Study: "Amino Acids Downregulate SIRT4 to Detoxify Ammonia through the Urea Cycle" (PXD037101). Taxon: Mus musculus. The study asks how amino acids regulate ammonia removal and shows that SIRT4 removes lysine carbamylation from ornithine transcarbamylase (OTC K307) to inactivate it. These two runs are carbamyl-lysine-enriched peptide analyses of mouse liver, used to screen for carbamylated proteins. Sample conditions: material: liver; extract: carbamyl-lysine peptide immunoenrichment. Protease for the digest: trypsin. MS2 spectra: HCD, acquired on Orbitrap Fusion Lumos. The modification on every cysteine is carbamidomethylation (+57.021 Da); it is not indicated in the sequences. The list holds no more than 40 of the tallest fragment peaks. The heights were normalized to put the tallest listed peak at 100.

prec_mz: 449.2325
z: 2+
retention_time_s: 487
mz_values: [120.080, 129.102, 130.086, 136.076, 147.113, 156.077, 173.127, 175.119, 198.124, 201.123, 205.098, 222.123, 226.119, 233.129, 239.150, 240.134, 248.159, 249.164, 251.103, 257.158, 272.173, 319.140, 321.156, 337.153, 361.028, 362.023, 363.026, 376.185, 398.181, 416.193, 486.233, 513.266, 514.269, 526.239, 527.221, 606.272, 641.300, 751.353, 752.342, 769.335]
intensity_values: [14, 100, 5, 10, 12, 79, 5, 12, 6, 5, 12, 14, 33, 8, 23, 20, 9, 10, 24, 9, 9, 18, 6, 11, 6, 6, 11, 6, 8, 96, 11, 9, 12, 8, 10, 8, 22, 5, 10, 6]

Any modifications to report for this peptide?
Modifications to report: none.

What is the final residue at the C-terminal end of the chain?
Histidine, H.

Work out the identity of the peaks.
156.077 = y1 +H | 319.140 = y2 +Y | 416.193 = y3 +P | 641.300 = y5 +PQ | 321.156 = y5++ | 257.158 = b2 +KQ | 398.181 = y3-H2O | 526.239 = y4-H2O | 527.221 = y4-NH3 | 752.342 = y6-NH3 | 239.150 = b2-H2O | 240.134 = b2-NH3 | 233.129 = b4-NH3++ | 198.124 = internal-QP-CO | 226.119 = internal-QP | 486.233 = internal-PQPY | 136.076 = immonium Y

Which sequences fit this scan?
KQPQPYH (95%)